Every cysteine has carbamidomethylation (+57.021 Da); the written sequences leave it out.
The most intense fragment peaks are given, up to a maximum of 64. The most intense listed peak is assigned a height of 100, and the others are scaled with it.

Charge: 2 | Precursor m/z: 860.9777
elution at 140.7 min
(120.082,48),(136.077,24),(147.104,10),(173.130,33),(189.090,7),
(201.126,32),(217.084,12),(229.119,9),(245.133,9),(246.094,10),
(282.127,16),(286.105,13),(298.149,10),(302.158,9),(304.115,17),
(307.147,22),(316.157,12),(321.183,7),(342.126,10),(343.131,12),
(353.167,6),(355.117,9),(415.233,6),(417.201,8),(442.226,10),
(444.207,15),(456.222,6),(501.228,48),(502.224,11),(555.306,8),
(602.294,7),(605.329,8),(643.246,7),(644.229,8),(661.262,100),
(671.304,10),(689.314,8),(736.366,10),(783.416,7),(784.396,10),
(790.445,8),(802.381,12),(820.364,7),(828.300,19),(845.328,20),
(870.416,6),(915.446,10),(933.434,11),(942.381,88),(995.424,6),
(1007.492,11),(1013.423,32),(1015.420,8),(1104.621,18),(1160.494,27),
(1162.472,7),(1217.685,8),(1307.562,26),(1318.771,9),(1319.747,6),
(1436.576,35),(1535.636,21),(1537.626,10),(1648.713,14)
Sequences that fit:
1. SSEVTISNLLNLFQR, 65%
Neutral mass: 1719.941 Da
Interpreted peaks: 120.08 (immonium F), 286.11 (b_3-H2O), 304.12 (b_3), 790.45 (y_6), 1104.62 (y_9), 1217.69 (y_10), 1318.77 (y_11)

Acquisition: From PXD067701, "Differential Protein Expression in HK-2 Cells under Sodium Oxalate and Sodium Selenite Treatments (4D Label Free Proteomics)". Species of origin: Homo sapiens. Sample details: strain: HK-2; material: cells; treatment: sodium oxalate. Digestion protease: trypsin. Fragmentation by HCD; spectra measured on Q Exactive.